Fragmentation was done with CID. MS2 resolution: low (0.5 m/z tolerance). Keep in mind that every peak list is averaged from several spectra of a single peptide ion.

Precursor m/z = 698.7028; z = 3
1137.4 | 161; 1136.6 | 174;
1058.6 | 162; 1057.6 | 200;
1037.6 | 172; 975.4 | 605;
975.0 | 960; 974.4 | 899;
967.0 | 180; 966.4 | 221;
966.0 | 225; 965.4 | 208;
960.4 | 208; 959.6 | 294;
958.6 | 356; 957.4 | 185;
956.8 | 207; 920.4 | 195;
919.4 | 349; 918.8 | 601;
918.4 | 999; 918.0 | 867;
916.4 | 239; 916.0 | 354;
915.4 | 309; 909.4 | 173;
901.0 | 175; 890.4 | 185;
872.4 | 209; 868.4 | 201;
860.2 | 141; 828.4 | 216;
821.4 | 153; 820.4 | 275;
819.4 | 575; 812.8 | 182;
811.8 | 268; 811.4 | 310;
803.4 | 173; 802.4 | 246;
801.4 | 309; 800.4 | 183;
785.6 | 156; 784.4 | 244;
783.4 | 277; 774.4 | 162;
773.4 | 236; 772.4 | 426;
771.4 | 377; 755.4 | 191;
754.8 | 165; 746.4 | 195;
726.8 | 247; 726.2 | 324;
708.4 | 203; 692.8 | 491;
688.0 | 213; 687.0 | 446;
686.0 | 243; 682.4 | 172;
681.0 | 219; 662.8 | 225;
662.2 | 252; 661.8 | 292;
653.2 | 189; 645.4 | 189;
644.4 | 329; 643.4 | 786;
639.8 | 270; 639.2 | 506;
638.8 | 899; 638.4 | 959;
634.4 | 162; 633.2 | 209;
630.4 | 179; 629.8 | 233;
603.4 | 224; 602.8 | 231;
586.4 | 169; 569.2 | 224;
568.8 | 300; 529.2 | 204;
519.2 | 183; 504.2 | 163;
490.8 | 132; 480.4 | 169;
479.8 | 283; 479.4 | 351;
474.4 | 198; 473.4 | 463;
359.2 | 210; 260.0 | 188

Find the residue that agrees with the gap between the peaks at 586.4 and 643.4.
Between the peaks lies a gap of 57.0, matching glycine (G), for which the residue mass is 57.0.

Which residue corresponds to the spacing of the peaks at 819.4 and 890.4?
The gap is 71.0, which matches alanine (A), residue mass 71.0.

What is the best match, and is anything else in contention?
YTSSGPLLAM[+15.9949]VWEGLNVIK
Posterior probability: 99%
Could also be: none in contention

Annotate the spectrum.
918.4 -> b17²⁺; 638.4 -> y11²⁺; 974.4 -> b18²⁺; 643.4 -> y6; 819.4 -> b8; 692.8 -> precursor-H2O³⁺; 473.4 -> y4; 772.4 -> y7; 958.6 -> y8; 644.4 -> y6 isotope; 726.2 -> b13²⁺; 811.4 -> b15²⁺; 915.4 -> y17²⁺; 801.4 -> b8-H2O; 568.8 -> b11²⁺; 661.8 -> b12²⁺; 820.4 -> b8 isotope; 773.4 -> y7 isotope; 602.8 -> y10²⁺; 828.4 -> y15²⁺; 359.2 -> y3; 872.4 -> b9-H2O or y16²⁺; 529.2 -> y9²⁺; 868.4 -> b16²⁺; 1057.6 -> y9; 474.4 -> y4 isotope; 890.4 -> b9; 800.4 -> y14²⁺; 519.2 -> b10²⁺; 1136.6 -> b11; 586.4 -> y5; 754.8 -> b14²⁺; 1058.6 -> y9 isotope

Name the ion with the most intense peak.
mz=918.4; ion=b17²⁺; description=the first 17 residues (YTSSGPLLAMVWEGLNV), charge 2+